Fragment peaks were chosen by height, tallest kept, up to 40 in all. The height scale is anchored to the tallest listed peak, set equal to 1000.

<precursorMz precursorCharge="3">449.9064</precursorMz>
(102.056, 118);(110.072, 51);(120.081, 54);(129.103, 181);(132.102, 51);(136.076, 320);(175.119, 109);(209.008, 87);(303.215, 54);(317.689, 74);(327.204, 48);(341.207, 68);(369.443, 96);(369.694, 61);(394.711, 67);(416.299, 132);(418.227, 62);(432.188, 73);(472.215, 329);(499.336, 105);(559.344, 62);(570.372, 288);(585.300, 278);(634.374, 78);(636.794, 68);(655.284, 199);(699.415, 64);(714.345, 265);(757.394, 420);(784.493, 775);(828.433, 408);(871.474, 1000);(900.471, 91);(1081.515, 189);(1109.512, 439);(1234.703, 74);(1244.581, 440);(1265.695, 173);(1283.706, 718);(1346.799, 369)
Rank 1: ARDEIEAM[Oxidation]IKR
Reliability: very high, 99%
Chemical formula: C55H98N18O19S
Monoisotopic mass: 1346.6976 Da
Share of listed intensity explained: 22%
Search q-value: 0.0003
Taxon: Homo sapiens
Precursor neutral mass: 1346.697 Da
Order not fixed by the main ion series: A1-E4, A7-M8
Peak assignments:
m/z 175.12: y1 +R
m/z 303.22: y2 +K
m/z 416.30: y3 +I
m/z 634.37: y5 +AM[Oxidation]
m/z 317.69: y5 2+
m/z 472.22: b4
m/z 585.30: b5 +I
m/z 714.35: b6 +E
m/z 499.34: y4-CH4SO
m/z 570.37: y5-CH4SO
m/z 699.42: y6-CH4SO
m/z 102.06: immonium E

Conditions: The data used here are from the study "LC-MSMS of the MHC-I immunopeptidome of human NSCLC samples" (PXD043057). The sample analysed here came from Homo sapiens. Conditions of this sample: material: lung tumor tissue; clinical group: non-small cell lung carcinoma; extract: MHC class I immunoprecipitation (W6/32), eluted peptides. These peptides were analyzed without prior protease digestion. Source instrument: orbitrap.